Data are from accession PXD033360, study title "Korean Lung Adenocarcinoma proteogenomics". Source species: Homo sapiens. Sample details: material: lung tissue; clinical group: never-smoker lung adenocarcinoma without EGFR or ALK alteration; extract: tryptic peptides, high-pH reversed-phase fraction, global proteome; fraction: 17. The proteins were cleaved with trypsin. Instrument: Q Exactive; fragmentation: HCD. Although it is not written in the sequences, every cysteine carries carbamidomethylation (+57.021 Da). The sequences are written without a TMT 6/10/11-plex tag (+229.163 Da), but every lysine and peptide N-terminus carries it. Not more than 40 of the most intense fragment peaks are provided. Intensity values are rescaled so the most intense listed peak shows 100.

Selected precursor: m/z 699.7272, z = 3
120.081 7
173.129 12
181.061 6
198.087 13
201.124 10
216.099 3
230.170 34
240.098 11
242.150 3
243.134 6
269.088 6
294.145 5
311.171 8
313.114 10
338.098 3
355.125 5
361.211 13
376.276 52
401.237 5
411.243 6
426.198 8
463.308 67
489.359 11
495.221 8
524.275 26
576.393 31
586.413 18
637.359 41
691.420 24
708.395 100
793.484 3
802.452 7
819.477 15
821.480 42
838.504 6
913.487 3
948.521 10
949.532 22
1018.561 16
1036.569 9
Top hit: MYLALQSLEQDLSK (99%)
Elemental formula: C88[13C]8H159N19[15N]2O28S | Precursor error: +0.2 ppm | From protein: Mediator of RNA polymerase II transcription subunit 1 (MED1, Q15648) | Species: Homo sapiens | Observed mass: 2096.160 Da
Assigned peaks:
376.28	y1 +K
463.31	y2 +S
576.39	y3 +L
691.42	y4 +D
819.48	y5 +Q
948.52	y6 +E
361.21	b1 +M
524.28	b2 +Y
637.36	b3 +L
708.40	b4 +A
821.48	b5 +L
949.53	b6 +Q
1036.57	b7 +S
802.45	y5-NH3
401.24	y5-H2O(2+)
1018.56	b7-H2O
793.48	a5
173.13	int. SL-CO
198.09	int. QS-H2O
201.12	int. SL
216.10	int. QS
242.15	int. LQ
243.13	int. LE
230.17	cleaved tag